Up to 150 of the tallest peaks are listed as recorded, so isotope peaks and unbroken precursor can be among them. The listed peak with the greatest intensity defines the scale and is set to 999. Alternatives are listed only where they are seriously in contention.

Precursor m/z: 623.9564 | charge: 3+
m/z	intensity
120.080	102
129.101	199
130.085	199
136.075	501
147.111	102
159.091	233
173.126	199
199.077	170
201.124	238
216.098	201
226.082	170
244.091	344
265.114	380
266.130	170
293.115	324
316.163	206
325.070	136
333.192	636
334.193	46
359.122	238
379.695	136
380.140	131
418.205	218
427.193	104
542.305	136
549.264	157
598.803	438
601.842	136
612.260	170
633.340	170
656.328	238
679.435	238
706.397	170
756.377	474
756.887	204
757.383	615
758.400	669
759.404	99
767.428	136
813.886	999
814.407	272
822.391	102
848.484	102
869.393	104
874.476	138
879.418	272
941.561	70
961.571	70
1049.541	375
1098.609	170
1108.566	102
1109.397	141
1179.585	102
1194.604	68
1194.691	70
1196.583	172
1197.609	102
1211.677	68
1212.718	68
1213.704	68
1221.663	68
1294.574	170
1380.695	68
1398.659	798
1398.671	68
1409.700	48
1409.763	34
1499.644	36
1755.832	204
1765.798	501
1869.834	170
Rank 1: NEDLSDFGLKSDSEWK
Probability correct: 0.99
Also possible: none in contention
Modifications: none
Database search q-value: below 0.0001
Precursor neutral mass: 1868.847 Da
Annotated peaks: 120.080 immonium F, 129.101 y1-18, 130.085 y1-17, 147.111 y1, 159.091 immonium W, 173.126 internal LS-28, 201.124 internal LS, 216.098 a2, 226.082 b2-18, 244.091 b2, 266.130 y4-18^2, 316.163 y2-17, 333.192 y2, 334.193 y2+i, 359.122 b3, 549.264 y4, 598.803 y10^2, 756.377 y13^2, 813.886 y14^2, 869.393 y15-18^2, 879.418 y7, 1049.541 y9, 1179.585 y10-17, 1196.583 y10, 1294.574 y11-17, 1398.659 y12, 1755.832 y15

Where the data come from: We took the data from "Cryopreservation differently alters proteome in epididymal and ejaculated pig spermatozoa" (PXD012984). Biological source: Sus scrofa domesticus. Recorded for this sample: material: spermatozoa. Cleaved with trypsin. Measurements were performed with TripleTOF 5600 as the instrument.